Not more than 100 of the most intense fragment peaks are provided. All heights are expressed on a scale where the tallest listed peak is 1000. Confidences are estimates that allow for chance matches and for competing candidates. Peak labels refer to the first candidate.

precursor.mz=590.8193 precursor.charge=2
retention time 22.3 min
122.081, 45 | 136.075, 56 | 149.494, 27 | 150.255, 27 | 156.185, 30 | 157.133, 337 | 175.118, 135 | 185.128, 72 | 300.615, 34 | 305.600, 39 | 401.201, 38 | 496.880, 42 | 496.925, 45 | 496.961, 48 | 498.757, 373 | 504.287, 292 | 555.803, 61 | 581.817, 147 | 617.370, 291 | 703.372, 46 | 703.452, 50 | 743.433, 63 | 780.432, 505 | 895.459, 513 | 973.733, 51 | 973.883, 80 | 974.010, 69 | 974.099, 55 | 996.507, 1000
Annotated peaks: y8 996.507; y7 895.459; y6 780.432; y8++ 498.757; a2 157.133; y4 504.287; y5 617.370; prec-H2O++ 581.817; y1 175.118; b2 185.128; immonium Y 136.075; b4 401.201
Peptide: ALTDYLNSKR
Conf.: confident
Close rivals: nothing close
Mods: none | Calculated monoisotopic mass: 1179.6248 Da | Mass error: -0.6 ppm | Bond coverage: 6 of 9 | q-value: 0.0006 | Neutral mass: 1179.624 Da

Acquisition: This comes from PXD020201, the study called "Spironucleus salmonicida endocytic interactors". Sample: Spironucleus salmonicida. Sample details: extract: native anti-HA co-immunoprecipitation eluate. Proteins were cut into peptides with trypsin. Mass spectrometer used: Orbitrap Fusion Lumos.